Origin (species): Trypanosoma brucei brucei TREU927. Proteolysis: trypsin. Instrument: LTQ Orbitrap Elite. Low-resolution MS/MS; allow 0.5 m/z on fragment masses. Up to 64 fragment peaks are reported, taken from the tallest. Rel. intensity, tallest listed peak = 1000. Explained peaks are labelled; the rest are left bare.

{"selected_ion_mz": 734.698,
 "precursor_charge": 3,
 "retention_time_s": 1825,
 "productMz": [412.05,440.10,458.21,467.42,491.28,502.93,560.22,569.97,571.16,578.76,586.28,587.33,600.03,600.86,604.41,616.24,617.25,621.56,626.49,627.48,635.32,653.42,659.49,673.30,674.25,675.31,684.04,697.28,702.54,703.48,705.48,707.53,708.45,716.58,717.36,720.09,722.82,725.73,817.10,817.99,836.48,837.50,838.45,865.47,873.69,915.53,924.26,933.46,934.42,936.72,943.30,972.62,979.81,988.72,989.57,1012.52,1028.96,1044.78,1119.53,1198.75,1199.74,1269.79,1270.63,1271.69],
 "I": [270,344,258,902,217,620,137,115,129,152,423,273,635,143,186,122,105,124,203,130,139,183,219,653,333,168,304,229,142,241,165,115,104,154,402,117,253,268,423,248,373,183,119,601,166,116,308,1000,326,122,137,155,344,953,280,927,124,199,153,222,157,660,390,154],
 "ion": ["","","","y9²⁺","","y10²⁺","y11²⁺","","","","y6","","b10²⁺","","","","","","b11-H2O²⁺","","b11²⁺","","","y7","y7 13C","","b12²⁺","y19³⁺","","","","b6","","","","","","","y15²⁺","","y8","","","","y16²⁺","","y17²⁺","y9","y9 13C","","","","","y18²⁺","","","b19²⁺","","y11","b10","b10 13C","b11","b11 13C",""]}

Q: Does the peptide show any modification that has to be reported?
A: The answer is no.

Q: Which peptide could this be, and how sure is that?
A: LLETLHQTFDAPYSGGTSHK (confidence 99%)